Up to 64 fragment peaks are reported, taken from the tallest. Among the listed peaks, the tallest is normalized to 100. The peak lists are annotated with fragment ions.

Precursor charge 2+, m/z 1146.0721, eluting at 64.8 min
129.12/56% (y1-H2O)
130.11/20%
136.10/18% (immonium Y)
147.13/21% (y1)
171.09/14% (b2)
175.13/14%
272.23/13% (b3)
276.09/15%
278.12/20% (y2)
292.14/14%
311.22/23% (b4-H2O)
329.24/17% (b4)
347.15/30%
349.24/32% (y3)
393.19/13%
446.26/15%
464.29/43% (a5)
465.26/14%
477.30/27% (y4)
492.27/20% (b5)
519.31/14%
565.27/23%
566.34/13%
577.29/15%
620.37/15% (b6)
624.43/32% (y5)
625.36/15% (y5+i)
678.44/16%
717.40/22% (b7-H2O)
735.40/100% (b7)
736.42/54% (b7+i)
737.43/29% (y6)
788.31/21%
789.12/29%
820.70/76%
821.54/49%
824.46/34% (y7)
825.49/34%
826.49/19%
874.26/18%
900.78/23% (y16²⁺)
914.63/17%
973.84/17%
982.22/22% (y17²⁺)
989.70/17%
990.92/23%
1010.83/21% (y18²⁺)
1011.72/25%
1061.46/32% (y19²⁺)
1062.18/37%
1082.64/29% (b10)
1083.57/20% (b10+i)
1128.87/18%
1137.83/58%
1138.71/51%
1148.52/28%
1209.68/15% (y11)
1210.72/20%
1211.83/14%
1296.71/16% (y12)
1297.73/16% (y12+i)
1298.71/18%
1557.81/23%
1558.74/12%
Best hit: AVTGYKDPYSGNTISLFQAMK (99%)
Formula: C103H159N25O32S
Mass error: -0.3 ppm
Intensity explained: 49%
Bond coverage: 15 of 20
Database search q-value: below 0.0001
Stretches of unproven order: A1-V2, P8-Y9, G11-I14

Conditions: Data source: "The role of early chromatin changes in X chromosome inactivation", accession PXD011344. The sample under study is from Mus musculus. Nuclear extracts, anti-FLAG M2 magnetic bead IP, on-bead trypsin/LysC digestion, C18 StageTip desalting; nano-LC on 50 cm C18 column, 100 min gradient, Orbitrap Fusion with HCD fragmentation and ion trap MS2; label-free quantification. Sample conditions: strain: TX1072 female embryonic stem cell line or derived clone; material: embryonic stem cell nuclear extract; extract: anti-FLAG immunoprecipitation, on-bead digest. Peptides were generated by digestion with trypsin. Fragment spectra were generated by HCD and measured on Orbitrap Fusion. The fragment scans are low resolution (about ±0.5 m/z).